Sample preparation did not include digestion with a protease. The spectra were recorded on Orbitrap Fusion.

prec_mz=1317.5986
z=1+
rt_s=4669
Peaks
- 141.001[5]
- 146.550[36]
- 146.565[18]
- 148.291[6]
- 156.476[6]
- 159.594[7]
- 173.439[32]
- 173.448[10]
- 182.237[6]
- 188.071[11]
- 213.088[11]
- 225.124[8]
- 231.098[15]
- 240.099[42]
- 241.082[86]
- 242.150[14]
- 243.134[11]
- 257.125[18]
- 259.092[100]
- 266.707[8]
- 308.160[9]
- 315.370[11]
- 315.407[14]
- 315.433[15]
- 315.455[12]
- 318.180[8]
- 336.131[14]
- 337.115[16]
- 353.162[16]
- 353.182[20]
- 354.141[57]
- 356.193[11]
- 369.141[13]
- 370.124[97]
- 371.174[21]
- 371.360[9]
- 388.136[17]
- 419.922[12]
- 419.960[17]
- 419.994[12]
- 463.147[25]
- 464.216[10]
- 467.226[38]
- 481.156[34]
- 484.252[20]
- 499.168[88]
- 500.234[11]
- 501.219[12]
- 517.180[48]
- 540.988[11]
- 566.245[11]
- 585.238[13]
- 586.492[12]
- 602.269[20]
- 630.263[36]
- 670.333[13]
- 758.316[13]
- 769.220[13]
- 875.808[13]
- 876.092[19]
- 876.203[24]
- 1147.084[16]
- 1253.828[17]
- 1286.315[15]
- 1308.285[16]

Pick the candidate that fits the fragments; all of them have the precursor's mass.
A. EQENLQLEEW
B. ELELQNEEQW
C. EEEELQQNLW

C = EEEELQQNLW.

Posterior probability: 0.99
Ion assignments: 259.092 b2; 517.180 b4; 630.263 b5; 602.269 a5; 388.136 b3; 231.098 a2; 758.316 b6; 318.180 y2